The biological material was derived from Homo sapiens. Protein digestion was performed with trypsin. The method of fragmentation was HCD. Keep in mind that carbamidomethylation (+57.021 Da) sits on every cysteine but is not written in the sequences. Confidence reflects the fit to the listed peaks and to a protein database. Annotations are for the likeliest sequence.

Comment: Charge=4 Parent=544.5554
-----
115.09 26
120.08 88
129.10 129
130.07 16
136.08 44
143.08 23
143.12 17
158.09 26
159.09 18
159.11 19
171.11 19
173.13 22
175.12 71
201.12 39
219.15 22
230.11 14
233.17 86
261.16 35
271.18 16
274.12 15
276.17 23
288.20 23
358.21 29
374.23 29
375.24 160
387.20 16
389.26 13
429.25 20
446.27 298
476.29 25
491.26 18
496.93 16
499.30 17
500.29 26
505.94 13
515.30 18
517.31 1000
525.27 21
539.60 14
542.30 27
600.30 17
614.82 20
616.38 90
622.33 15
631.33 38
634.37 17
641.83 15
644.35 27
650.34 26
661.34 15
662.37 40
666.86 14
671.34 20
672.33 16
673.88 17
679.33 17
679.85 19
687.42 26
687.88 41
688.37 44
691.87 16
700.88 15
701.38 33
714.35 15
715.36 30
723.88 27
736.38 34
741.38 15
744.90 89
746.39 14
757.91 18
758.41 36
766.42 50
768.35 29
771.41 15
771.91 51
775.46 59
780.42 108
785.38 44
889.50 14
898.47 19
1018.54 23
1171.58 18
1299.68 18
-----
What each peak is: {"175.12": "y1 +R", "288.20": "y2 +L", "375.24": "y3 +S", "446.27": "y4 +A", "517.31": "y5 +A", "616.38": "y6 +V", "687.42": "y7 +A", "700.88": "y13^2", "261.16": "b2 +LF", "389.26": "b3 +K", "662.37": "b5 +SW", "775.46": "b6 +I", "889.50": "b7 +N", "1018.54": "b8 +E", "631.33": "b10^2 +KD", "687.88": "b11^2 +I", "744.90": "b12^2 +N", "496.93": "b12^3", "780.42": "b13^2 +A", "158.09": "y1-NH3", "271.18": "y2-NH3", "358.21": "y3-NH3", "429.25": "y4-NH3", "499.30": "y5-H2O", "500.29": "y5-NH3", "644.35": "b5-H2O", "622.33": "b10-H2O^2", "736.38": "b12-NH3^2", "771.41": "b13-H2O^2", "771.91": "b13-NH3^2", "233.17": "a2", "115.09": "int(AA-CO)", "143.08": "int(AA)", "143.12": "int(AV-CO)", "171.11": "int(AV)", "173.13": "int(SL-CO)", "201.12": "int(SL)", "230.11": "int(AAS)", "274.12": "int(SW)", "276.17": "int(FK)", "387.20": "int(SWI)", "515.30": "int(KSWI)", "120.08": "F immonium", "159.09": "W immonium"}
ID: LFKSWINEKDINAVAASLR
Probability: 0.99
Modifications: none
Precursor mass error: +3.5 ppm
Matched intensity: 74%
Observed mass: 2174.192 Da
Residues whose order the peaks leave open: L1-F2, S4-W5, K9-D10